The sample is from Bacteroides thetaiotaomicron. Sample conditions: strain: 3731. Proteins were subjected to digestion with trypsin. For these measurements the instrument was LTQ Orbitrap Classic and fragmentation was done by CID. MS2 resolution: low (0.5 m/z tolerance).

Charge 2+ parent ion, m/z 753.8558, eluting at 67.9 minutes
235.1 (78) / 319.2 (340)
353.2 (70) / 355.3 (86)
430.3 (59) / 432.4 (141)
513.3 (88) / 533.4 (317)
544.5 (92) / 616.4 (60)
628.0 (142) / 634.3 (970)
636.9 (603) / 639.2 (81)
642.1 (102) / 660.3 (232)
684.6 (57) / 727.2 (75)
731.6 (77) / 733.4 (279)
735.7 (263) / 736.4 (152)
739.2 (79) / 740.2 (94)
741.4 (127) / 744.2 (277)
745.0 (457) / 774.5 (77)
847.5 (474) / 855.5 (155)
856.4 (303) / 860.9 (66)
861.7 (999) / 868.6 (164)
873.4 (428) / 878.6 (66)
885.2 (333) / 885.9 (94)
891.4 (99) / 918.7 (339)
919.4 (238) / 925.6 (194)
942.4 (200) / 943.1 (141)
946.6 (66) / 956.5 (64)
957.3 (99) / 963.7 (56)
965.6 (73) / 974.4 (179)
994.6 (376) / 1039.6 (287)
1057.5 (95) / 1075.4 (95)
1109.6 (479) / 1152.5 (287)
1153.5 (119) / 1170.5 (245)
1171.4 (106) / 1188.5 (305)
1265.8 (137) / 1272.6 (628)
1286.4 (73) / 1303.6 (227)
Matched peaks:
y3+ 319.2
y4+ 432.4
y5+ 533.4
y6+ 634.3
y7+ 733.4
y8+ 847.5
y9+ 994.6
y10+ 1109.6
y11+ 1272.6
y11++ 636.9
b2+ 235.1
b4+ 513.3
b5+ 660.3
b6+ 774.5
b7+ 873.4
b8+ 974.4
b9+ 1075.4
b10+ 1188.5
b11+ 1303.6
y6-H2O+ 616.4
y11-H2O++ 628.0
b5-H2O+ 642.1
b8-H2O+ 956.5
b8-NH3+ 957.3
b9-H2O+ 1057.5
b10-H2O+ 1170.5
a8+ 946.6
parent-H2O++ 745.0
b10-H2O+ iso1 1171.4
Candidate: SFYDFNVTTIDGK (prob. 0.99)
Modified residues: none
Molecular formula: C69H99N15O23
Mass error: -4.5 ppm
Matched intensity: 56%
Backbone bonds with an ion: 10 of 12
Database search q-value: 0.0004
Residues the ladder does not order: S1-F2, G12-K13